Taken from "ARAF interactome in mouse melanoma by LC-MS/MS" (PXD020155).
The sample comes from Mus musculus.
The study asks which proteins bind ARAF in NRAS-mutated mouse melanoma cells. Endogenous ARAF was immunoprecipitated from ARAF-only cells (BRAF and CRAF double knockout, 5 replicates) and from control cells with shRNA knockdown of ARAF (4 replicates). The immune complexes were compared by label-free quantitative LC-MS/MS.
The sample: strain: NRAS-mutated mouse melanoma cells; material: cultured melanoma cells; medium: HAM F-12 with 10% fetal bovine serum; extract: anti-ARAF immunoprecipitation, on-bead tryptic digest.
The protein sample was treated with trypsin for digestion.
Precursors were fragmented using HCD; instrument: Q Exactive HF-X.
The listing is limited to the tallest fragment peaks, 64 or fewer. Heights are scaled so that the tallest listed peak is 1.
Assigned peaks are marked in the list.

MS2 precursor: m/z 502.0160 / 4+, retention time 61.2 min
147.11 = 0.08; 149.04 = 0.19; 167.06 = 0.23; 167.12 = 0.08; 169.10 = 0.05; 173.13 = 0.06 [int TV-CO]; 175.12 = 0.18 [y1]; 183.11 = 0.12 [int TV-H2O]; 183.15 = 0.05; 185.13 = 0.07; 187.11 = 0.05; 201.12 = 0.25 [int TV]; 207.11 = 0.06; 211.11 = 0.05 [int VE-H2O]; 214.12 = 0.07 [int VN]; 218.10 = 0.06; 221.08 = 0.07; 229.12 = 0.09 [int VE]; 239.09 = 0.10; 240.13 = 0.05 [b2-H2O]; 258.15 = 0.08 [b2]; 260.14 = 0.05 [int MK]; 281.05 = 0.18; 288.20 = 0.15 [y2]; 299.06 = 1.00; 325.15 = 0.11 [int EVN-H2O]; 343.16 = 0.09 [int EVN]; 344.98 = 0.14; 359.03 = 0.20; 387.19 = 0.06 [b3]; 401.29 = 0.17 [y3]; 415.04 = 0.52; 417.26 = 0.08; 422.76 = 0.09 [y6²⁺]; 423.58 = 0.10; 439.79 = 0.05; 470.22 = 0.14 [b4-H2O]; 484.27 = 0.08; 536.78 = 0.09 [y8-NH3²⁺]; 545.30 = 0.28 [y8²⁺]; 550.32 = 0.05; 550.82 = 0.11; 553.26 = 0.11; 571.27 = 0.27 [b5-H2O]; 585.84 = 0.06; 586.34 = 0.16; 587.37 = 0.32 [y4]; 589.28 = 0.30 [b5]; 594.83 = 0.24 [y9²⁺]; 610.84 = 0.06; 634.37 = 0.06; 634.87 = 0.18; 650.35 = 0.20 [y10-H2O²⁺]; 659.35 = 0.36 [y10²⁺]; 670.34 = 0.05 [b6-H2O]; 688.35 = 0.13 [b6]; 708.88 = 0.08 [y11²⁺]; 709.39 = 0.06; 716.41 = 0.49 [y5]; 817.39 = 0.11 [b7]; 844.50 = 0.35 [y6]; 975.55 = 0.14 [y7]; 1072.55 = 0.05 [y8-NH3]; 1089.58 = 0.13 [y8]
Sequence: KEETTVEVNMKEWILR
Chance of being right: 99%
Modified residues: none; Molecular formula: C88H145N23O28S; Explained intensity: 56%; From protein: ATP-dependent RNA helicase DHX29 (Dhx29, Q6PGC1); Protein positions: 218-233; Observed mass: 2004.035 Da